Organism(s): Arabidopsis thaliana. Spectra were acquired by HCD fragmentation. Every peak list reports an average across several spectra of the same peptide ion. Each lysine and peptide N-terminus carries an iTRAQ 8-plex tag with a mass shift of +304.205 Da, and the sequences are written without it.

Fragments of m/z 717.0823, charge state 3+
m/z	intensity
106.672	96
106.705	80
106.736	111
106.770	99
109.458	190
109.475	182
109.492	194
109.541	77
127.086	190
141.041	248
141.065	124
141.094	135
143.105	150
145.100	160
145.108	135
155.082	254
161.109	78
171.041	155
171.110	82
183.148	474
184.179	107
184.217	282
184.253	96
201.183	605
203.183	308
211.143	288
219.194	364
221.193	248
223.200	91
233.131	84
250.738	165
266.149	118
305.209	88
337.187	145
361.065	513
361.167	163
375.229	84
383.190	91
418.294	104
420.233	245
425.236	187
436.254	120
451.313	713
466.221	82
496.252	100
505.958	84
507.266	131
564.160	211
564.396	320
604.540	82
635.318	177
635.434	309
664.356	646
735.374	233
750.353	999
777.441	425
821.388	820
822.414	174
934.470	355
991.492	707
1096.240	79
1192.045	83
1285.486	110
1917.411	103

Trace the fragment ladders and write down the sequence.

In neutral form, the 3+ precursor at m/z 717.0823 has a mass of 2148.225 Da.

The y series is read from the C-terminus and starts from water plus a proton (19.018):
y1 451.313: +432.295 = K(+304.21)
y2 564.396: +113.083 = L/I
y3 635.434: +71.038 = A
Delta (MH+ - last y): 1513.80 = an unresolved gap

Stepping through the b ions from the N-terminus, beginning from a proton (1.007):
b1 420.233: +419.226 = D with the terminal +304.21
b2 507.266: +87.033 = S
b3 635.318: +128.052 = Q
b4 750.353: +115.035 = D
b5 821.388: +71.035 = A
b6 934.470: +113.082 = L/I
b7 991.492: +57.022 = G

Across the two ladders, b 991.492 to the complement of y 635.434: 523.31 = an unresolved gap

These singly charged ions give only part of the sequence: DSQDALG[gap 523.31]ALK. Any L could be I.

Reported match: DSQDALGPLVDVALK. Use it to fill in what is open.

PLVDV weighs 523.301, for the gap of 523.31.
Peptide mass: 2148.225 Da (calculated).

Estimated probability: 0.99
Labelled peaks:
305.21: tag ion
420.23: b1
425.24: internal PLVD
451.31: y1
507.27: b2
564.40: y2
635.32: b3
635.43: y3
750.35: b4
821.39: b5
934.47: b6
991.49: b7